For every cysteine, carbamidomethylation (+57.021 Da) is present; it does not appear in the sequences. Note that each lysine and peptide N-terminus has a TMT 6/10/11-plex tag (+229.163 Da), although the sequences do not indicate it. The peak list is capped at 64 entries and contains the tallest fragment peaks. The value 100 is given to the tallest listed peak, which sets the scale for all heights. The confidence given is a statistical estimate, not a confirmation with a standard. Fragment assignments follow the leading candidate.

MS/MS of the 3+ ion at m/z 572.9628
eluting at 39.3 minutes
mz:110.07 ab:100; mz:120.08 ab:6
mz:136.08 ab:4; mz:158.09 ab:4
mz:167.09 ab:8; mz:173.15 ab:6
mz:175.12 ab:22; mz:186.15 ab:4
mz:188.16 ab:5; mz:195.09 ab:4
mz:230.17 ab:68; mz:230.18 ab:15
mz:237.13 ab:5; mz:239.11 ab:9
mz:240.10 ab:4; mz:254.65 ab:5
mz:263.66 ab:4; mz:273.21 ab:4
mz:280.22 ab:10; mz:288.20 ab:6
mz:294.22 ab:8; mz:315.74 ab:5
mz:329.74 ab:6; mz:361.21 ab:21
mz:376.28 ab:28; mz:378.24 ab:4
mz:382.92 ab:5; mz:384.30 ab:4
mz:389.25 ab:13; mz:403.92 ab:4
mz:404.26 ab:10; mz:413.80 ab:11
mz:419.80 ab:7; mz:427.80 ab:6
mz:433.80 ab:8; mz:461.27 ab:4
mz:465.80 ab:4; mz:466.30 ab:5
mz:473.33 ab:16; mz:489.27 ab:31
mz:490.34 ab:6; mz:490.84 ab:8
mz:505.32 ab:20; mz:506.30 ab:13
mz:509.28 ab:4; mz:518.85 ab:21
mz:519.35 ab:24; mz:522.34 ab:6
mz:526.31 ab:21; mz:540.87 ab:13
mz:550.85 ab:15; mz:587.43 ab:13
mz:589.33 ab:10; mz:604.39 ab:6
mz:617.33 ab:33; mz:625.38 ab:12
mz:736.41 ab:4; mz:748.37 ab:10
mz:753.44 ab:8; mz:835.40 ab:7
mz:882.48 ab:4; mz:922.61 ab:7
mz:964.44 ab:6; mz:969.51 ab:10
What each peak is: H immonium (110.07) | y1-NH3 (158.09) | y1 (175.12) | whole tag (230.17) | int VH (237.13) | int HT (239.11) | y4-H2O++ (254.65) | y4++ (263.66) | y2 (288.20) | b1 (361.21) | y3 (389.25) | a2 (461.27) | b2 (489.27) | y4-NH3 (509.28) | y4 (526.31) | a3 (589.33) | b3 (617.33) | y5 (625.38) | y6-NH3 (736.41) | b4 (748.37) | y6 (753.44) | b5 (835.40) | y7 (882.48) | b6 (964.44) | y8 (969.51)
Proposed peptide: MQQMSEQVHTLR
Posterior probability: 0.99
Modifications: only the fixed ones; Elemental formula: C68[13C]4H122N21[15N]O22S2; Precursor error: +0.9 ppm; Matched intensity: 54%; Bonds covered: 11 of 11; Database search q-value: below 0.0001; Protein match: Golgin subfamily A member 2 (GOLGA2, Q08379); Position in protein: 411-422; Stretches of unproven order: none

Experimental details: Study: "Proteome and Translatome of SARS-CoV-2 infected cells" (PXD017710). The specimen is from Homo sapiens. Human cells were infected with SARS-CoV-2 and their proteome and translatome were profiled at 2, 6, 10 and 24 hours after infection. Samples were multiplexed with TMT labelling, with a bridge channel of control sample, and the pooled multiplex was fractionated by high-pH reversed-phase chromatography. Proteins were subjected to digestion with trypsin. The measurements used Q Exactive HF as the mass spectrometer and HCD for fragmentation.